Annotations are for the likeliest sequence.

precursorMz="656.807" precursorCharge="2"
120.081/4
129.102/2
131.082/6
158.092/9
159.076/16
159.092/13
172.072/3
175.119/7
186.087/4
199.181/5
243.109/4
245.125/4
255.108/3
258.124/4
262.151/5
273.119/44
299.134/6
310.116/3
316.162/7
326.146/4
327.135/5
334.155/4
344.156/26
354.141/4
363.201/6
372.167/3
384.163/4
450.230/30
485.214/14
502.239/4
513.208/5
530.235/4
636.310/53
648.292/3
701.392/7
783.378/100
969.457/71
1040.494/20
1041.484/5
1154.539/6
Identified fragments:
175.12: y1 +R
262.15: y2 +S
363.20: y3 +T
450.23: y4 +S
636.31: y5 +W
783.38: y6 +F
969.46: y7 +W
1040.49: y8 +A
1154.54: y9 +N
159.08: b2 +TG
273.12: b3 +N
344.16: b4 +A
530.24: b5 +W
158.09: y1-NH3
255.11: b3-H2O
326.15: b4-H2O
513.21: b5-NH3
131.08: a2
245.13: a3
316.16: a4
502.24: a5
648.29: precursor-NH3 2+
172.07: internal GN
186.09: internal NA
243.11: internal GNA
258.12: internal AW
334.16: internal WF
372.17: internal NAW
120.08: immonium F
159.09: immonium W
Potential peptides:
1) TGNAWFWSTSR - high, 99%
Modifications: none; Chemical formula: C60H81N17O17; Theoretical neutral mass: 1311.5996 Da; Matched intensity: 89%; Cleavages seen: 9 of 10; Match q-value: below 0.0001; Neutral mass: 1311.599 Da; Residues the ladder does not order: T1-G2

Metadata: The biological source of the sample is Nitrososphaera viennensis EN76. Biomass filtered, bead-beating lysis, TRIzol protein extraction, methanol/acetone wash, in-solution Lys-C/trypsin digestion, desalting; 0.5 µg peptides on EASY-Spray C18, label-free DDA HCD on Q Exactive Plus. Sample details: strain: EN76; material: cells; treatment: copper limitation (TETA chelator); time: 13 days; extract: TRIzol protein extract. The peptides result from digestion with trypsin. Data acquired on Q Exactive Plus. Processing: isotope clusters collapsed and converted to charge 1; other peaks left as measured.